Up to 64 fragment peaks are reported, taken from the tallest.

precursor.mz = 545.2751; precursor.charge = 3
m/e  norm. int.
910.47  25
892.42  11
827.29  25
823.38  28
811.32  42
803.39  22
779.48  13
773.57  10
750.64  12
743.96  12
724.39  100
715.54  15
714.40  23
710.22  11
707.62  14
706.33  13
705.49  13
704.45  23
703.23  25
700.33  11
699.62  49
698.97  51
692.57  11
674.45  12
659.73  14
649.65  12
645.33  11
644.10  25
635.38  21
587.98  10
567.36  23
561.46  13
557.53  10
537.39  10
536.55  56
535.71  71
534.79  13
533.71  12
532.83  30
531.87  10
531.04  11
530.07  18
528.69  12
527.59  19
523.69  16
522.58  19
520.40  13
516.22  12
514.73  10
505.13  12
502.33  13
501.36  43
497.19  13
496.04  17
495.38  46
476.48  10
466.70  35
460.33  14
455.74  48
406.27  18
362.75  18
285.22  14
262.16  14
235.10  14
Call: VESGFYQVYTLAEK
Match confidence: confident, 99%
Modifications: none
Elemental formula: C76H112N16O24
Theoretical neutral mass: 1632.8035 Da
Error: -0.0 ppm
Backbone bonds with an ion: 6 of 13
Order not shown by the fragments: V1-S3, G4-Y6, L11-K14
Ion assignments:
m/z 406.27: b7(2+)
m/z 455.74: b8(2+)
m/z 460.33: y4
m/z 476.48: y8(2+)
m/z 561.46: y5
m/z 587.98: b10(2+)
m/z 659.73: y11(2+)
m/z 706.33: y6-H2O
m/z 724.39: y6
m/z 811.32: b7
m/z 823.38: y7
m/z 910.47: b8

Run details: Organisms in this study: Bathymodiolus thermophilus and Bathymodiolus azoricus. Proteins were subjected to digestion with trypsin. Expect fragment mass errors of up to 0.5 m/z.